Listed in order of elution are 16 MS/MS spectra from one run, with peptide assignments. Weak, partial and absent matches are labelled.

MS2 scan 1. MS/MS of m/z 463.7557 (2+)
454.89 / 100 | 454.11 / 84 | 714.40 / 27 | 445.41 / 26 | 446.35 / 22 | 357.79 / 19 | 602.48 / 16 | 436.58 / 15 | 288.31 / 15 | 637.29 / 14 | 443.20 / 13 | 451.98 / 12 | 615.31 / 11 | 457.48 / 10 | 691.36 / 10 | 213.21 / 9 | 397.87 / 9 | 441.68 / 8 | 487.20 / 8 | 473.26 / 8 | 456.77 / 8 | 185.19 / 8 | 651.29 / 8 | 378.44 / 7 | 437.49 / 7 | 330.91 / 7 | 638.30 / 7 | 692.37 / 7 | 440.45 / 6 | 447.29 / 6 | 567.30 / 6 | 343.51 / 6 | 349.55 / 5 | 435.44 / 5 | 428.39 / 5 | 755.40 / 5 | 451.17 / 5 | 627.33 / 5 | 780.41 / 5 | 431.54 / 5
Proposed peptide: unidentified
Precursor neutral mass: 925.497 Da

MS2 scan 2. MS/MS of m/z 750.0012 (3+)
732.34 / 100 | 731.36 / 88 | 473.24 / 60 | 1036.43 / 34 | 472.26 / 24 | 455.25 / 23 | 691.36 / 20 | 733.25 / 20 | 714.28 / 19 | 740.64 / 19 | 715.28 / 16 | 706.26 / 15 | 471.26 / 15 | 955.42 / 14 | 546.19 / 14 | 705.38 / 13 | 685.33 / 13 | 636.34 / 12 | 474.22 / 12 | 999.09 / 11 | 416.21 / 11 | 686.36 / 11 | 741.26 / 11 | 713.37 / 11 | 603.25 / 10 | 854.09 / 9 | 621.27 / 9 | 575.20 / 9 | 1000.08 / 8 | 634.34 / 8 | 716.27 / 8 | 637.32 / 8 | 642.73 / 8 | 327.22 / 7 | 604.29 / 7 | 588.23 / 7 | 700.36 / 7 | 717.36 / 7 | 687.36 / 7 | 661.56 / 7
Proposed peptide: unassigned
Precursor neutral mass: 2246.982 Da

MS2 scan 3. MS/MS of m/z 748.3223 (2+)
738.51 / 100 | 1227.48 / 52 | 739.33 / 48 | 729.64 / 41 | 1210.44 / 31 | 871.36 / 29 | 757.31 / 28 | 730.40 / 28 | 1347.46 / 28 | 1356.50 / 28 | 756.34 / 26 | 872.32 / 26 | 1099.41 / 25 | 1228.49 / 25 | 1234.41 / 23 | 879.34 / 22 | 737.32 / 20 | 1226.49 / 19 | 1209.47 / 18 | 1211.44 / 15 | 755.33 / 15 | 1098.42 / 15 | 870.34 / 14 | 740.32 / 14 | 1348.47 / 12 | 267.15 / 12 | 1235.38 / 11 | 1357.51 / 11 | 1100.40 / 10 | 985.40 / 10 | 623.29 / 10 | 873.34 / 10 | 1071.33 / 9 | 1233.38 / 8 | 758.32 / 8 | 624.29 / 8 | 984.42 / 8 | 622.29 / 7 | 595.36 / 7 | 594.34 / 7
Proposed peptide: unknown
Precursor neutral mass: 1494.630 Da

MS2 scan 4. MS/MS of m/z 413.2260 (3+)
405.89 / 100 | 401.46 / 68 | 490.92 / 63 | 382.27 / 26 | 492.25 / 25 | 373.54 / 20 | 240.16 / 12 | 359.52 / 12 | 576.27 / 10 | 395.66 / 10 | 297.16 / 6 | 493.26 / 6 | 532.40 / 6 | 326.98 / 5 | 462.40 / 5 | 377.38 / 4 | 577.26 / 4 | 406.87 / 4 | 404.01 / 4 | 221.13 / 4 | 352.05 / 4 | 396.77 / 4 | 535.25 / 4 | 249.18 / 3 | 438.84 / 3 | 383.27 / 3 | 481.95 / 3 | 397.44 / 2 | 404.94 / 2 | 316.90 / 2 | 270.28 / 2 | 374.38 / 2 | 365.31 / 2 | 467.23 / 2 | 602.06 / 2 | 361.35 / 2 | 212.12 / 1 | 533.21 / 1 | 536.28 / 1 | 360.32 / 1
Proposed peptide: EQGLGTLNIHR (confidence 0.98)
Matched intensity: 44%; Precursor neutral mass: 1236.656 Da; Stretches of unproven order: E1-Q2, T6-H10
Fragment ions: y_7^2 = 405.89, y_9^2 = 490.92, b_2-18 = 240.16, b_3-18 = 297.16, b_10^2 = 532.40, y_8^2 = 462.40, y_6^2 = 377.38

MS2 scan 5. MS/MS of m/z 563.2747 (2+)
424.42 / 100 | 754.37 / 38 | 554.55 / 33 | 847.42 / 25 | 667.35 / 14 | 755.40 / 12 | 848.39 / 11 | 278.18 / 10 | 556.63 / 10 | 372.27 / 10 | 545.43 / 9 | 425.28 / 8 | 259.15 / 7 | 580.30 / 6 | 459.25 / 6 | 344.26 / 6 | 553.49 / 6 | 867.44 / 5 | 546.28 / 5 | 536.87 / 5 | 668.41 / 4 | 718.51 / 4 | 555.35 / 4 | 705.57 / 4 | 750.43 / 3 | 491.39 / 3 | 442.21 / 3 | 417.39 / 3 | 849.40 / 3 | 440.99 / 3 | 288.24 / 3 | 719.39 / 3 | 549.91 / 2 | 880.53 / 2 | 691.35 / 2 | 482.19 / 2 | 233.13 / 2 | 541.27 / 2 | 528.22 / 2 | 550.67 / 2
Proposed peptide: unassigned
Precursor neutral mass: 1124.535 Da

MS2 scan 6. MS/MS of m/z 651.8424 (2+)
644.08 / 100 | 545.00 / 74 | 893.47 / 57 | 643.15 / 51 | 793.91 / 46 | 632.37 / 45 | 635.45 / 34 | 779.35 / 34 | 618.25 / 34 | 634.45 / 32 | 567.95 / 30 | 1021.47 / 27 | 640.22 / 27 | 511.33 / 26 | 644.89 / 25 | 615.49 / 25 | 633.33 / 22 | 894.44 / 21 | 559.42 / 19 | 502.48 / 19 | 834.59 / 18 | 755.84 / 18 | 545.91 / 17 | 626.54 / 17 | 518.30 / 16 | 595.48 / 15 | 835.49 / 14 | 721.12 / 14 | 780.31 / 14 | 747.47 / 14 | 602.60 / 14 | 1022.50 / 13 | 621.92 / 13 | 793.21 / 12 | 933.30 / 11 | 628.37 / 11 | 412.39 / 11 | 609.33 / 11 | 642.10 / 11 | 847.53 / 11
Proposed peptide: none found
Precursor neutral mass: 1301.670 Da

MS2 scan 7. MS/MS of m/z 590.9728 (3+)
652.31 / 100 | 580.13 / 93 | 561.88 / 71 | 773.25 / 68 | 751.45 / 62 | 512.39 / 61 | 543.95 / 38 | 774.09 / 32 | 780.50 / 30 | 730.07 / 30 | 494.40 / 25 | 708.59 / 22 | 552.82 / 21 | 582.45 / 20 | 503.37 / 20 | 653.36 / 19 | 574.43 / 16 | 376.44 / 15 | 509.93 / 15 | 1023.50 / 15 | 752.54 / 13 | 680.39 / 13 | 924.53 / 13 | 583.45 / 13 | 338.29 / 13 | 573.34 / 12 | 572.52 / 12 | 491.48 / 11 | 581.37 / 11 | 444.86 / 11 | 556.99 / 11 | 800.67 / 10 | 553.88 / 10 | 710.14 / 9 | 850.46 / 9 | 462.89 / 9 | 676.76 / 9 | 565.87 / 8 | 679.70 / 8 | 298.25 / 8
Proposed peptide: no peptide assigned
Precursor neutral mass: 1769.897 Da

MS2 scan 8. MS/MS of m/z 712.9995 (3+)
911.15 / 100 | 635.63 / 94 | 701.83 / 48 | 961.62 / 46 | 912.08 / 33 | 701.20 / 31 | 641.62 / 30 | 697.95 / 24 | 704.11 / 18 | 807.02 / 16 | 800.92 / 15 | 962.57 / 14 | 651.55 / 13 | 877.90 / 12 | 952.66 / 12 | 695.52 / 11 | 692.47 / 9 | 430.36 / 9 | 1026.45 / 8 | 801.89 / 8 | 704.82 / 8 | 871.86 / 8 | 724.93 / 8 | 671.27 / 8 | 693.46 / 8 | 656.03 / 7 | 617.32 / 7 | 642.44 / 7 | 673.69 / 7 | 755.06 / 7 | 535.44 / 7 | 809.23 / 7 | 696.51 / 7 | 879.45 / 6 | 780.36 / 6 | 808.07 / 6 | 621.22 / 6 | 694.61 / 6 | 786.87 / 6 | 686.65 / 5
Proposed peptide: TNTPTNLNPDKYC[Carbamidomethyl]DALGDK (confidence 0.80) or none of these (confidence 0.20)
Precursor neutral mass: 2135.977 Da
Fragment ions: y_16^2 = 911.15, y_17^2 = 961.62, y_11^2 or y_17^3 = 641.62, y_17-18^2 = 952.66, y_13^2 = 755.06

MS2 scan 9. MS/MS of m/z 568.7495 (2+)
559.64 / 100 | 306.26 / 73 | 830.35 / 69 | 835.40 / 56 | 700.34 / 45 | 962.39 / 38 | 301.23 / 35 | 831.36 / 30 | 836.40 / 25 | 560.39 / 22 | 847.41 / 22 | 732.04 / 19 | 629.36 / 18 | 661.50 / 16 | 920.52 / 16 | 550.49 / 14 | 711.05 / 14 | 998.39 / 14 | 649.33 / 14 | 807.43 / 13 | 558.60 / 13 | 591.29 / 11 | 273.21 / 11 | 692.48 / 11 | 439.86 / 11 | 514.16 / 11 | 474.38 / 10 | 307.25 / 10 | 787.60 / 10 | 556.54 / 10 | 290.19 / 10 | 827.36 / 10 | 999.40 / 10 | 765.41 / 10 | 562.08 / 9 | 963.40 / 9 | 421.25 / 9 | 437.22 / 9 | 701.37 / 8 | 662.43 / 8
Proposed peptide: SSDFADYGFK (confidence 0.80) or none of these (confidence 0.20)
Precursor neutral mass: 1135.484 Da
Fragment ions: p-18^2 = 559.64, y_5-18^2 = 306.26, y_7-17 = 830.35, y_6 = 700.34, y_8 = 962.39, y_7-17 13C = 831.36, y_7 = 847.41, y_5 = 629.36, y_4 = 514.16, b_3 = 290.19, y_8 13C = 963.40, b_4 = 437.22, y_6 13C = 701.37

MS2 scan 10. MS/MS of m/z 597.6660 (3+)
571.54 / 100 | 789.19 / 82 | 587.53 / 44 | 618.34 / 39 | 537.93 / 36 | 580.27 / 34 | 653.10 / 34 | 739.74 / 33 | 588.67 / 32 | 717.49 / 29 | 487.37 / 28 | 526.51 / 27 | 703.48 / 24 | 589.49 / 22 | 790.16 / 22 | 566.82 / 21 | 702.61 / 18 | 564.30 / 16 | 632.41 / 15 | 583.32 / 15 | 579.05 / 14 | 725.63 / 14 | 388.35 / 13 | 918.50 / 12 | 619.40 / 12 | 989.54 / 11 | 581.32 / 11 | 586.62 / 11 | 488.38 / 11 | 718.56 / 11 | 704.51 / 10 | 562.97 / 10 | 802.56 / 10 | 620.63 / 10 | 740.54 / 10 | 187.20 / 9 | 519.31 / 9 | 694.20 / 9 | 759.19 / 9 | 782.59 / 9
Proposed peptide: not identified
Precursor neutral mass: 1789.976 Da

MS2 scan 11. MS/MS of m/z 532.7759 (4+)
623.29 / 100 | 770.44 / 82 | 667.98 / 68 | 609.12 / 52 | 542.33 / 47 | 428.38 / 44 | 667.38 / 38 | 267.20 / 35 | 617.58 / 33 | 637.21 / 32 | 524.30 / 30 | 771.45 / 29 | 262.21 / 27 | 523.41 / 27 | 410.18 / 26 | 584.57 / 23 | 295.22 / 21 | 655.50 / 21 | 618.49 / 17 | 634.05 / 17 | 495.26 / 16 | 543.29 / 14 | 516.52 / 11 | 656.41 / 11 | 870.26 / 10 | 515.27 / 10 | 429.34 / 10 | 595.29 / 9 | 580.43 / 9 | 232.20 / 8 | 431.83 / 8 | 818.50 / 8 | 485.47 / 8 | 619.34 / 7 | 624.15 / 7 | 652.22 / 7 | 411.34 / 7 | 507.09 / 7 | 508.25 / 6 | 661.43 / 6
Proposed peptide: unassigned
Precursor neutral mass: 2127.074 Da

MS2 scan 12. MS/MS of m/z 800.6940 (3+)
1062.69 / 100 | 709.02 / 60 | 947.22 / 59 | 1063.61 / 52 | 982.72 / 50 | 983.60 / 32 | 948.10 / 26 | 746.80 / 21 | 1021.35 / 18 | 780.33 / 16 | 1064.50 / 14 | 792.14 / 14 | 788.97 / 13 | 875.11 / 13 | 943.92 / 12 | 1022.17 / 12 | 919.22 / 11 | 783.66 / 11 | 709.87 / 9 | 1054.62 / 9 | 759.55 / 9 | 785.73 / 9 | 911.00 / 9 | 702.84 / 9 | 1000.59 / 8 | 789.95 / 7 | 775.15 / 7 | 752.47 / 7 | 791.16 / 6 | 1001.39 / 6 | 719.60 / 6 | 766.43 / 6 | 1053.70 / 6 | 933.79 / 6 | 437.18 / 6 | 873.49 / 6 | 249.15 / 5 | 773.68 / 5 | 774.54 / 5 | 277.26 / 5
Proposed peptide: YLC[Carbamidomethyl]AGSSDFYNNIDKYNLDK (confidence 0.90)
Matched intensity: 48%; Precursor neutral mass: 2399.060 Da; Stretches of unproven order: Y1-L2, G5-D8, F9-D14, K15-K20
Fragment ions: y_18^2 = 1062.69, y_18^3 = 709.02, y_16^2 = 947.22, y_17^2 = 982.72, y_6 = 780.33, y_14^2 or b_15^2 = 875.11, y_18-18^2 = 1053.70, b_3 = 437.18, a_2 = 249.15, y_12^2 = 773.68, b_2 = 277.26

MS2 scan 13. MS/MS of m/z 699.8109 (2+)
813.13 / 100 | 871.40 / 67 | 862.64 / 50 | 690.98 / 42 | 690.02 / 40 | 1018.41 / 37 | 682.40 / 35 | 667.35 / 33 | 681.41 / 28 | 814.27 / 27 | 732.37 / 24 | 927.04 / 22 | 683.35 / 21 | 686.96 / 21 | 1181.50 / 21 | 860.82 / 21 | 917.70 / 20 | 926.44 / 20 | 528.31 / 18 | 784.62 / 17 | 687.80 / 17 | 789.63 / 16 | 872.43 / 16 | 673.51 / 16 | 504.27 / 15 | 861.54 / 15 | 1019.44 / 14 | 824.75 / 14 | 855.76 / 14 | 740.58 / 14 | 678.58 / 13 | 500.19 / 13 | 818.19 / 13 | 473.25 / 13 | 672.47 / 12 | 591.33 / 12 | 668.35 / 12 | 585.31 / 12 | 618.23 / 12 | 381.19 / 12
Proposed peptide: no reliable match
Precursor neutral mass: 1397.607 Da

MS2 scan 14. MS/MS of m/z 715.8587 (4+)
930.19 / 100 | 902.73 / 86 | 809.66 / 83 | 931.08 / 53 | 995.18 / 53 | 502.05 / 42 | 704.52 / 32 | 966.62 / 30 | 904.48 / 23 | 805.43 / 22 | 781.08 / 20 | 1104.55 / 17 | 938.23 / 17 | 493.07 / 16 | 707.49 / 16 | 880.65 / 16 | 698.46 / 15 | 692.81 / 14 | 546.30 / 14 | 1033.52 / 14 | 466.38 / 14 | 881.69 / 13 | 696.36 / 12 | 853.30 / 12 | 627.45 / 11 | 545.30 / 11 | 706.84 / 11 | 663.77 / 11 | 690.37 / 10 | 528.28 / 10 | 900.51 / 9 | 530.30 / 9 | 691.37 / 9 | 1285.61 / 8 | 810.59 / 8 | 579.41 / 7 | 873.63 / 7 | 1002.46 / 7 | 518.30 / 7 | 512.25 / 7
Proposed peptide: unknown
Precursor neutral mass: 2859.406 Da

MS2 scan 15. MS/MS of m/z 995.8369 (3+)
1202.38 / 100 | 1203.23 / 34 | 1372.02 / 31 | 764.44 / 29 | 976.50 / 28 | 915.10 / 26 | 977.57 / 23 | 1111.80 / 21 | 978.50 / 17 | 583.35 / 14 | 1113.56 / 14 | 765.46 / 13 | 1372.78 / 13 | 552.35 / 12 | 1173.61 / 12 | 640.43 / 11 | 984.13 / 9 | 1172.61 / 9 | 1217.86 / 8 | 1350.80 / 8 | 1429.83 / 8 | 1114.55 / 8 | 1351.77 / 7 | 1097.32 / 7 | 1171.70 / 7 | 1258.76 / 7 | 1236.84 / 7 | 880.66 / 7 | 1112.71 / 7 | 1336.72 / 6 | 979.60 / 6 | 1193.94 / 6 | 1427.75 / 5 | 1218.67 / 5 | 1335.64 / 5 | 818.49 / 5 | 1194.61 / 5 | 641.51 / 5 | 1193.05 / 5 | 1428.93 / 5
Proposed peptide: none found
Precursor neutral mass: 2984.489 Da

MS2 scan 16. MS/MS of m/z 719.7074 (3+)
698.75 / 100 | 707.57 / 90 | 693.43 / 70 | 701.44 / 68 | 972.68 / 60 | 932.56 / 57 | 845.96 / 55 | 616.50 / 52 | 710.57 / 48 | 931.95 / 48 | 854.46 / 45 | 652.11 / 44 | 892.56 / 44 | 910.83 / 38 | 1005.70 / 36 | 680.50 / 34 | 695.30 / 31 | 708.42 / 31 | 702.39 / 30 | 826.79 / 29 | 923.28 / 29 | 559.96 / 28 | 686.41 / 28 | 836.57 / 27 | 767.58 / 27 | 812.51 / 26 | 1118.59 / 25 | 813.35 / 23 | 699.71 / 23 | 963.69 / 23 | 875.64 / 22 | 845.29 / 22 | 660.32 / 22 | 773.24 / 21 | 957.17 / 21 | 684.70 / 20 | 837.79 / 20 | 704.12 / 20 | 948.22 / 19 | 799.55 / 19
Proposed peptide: no reliable match
Precursor neutral mass: 2156.100 Da

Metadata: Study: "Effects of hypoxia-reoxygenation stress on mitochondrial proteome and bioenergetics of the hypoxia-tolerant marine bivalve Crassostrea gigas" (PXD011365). Species of origin: Magallana gigas. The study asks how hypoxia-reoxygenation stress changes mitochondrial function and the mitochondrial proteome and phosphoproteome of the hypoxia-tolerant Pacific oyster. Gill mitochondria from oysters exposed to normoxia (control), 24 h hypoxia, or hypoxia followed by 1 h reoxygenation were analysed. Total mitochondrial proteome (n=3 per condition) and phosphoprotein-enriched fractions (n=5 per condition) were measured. The peptides come from proteins digested with trypsin. Fragmentation type: CID. The fragment scans are low resolution (about ±0.5 m/z).